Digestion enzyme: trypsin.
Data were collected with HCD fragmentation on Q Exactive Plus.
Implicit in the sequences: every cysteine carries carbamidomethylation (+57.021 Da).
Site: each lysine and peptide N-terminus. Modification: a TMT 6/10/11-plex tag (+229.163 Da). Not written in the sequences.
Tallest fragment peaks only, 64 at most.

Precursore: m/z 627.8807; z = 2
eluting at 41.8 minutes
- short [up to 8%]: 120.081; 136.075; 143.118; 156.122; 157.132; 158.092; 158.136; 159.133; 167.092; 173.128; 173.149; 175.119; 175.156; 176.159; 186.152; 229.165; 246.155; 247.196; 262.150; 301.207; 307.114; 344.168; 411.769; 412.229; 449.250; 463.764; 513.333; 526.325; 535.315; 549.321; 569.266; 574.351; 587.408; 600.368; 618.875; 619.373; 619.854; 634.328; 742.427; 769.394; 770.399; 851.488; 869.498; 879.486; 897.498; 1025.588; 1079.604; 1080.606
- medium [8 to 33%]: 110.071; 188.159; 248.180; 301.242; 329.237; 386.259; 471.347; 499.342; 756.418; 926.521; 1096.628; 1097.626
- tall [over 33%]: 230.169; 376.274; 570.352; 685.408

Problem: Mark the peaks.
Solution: 110.071: imm(H); 230.169: whole tag; 301.242: a1+; 329.237: b1+; 376.274: y1+; 386.259: b2+; 463.764: y7++; 471.347: a3+; 499.342: b3+; 513.333: y2+; 570.352: y3+; 618.875: prec-H2O++; 619.373: prec-H2O++ isotope; 685.408: b5+; 742.427: b6+; 756.418: y5+; 851.488: y6-H2O+; 869.498: y6+; 879.486: b7+; 926.521: y7+

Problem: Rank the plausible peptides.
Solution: VGIADGHK
P(correct): 0.99
Runners-up: -

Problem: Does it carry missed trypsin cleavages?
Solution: No.

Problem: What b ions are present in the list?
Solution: b1, b2, b3, b5, b6 and b7.

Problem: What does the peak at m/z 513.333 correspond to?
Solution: m/z 513.333 is identified as y2+, representing the last 2 residues (HK), charge 1+.